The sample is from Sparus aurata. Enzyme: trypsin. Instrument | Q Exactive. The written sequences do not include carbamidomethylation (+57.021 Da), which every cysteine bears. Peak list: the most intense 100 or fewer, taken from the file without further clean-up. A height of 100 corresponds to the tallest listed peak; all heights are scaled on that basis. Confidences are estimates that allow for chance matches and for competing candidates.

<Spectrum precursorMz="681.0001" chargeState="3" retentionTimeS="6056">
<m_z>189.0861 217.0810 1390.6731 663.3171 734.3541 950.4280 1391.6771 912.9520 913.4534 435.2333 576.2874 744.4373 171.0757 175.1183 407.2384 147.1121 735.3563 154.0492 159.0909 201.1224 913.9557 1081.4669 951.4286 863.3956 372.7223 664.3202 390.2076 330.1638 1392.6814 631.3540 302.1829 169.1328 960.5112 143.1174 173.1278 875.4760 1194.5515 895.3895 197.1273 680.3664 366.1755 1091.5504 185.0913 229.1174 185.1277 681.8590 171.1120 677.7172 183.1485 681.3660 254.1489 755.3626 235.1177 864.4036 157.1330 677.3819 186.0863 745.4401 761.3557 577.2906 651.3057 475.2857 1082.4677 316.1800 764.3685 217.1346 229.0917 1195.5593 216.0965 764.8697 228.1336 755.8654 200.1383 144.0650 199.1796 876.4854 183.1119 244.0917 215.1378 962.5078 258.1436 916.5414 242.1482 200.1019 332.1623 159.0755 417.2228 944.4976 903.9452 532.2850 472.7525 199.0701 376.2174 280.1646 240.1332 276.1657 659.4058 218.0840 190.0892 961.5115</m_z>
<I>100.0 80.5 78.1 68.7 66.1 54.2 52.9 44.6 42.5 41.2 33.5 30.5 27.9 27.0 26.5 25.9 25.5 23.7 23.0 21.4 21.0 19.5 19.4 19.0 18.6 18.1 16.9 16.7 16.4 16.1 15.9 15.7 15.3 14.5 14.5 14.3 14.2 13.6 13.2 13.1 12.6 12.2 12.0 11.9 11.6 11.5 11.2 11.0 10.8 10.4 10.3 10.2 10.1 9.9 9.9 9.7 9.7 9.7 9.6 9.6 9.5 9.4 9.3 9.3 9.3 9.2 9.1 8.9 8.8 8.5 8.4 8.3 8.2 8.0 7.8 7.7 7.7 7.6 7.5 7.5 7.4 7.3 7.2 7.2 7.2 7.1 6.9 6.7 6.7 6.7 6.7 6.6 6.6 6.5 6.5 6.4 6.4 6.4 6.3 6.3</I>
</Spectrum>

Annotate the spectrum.
int AS 159.08; Imm-W 159.09; int PV-CO 169.13; int SL-CO 173.13; y1 175.12; int SL-H2O 183.11; int PS 185.09; a2 189.09; a2 isotope 190.09; int PV 197.13; b2-H2O 199.07; int SL 201.12; int NT 216.10; b2 217.08; b2 isotope 218.08; int HP 235.12; y2 276.17; y5 2+ 332.16; y3 390.21; int PSLH 435.23; int PSLHP 532.29; y4 576.29; y4 isotope 577.29; int PSLHPV 631.35; b6 651.31; y5 663.32; y5 isotope 664.32; y6 734.35; y6 isotope 735.36; y13-H2O 2+ 755.36; y13-H2O 2+ isotope 755.87; y13 2+ 764.37; y13 2+ isotope 764.87; y7 863.40; y7 isotope 864.40; y16-H2O 2+ 903.95; y16 2+ 912.95; y16 2+ isotope 913.45; y16 2+ 2nd isotope 913.96; y8 950.43; y8 isotope 951.43; b9 960.51; b9 isotope 961.51; b9 2nd isotope 962.51; y9 1081.47; y9 isotope 1082.47; b10 1091.55; y10 1194.55; y10 isotope 1195.56; y12 1390.67; y12 isotope 1391.68; y12 2nd isotope 1392.68

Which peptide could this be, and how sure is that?
SEPSLHPVLMSEASWNTR (prob. 99%)

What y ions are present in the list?
y1, y2, y3, y4, y5, y6, y7, y8, y9, y10, y12, y13 and y16.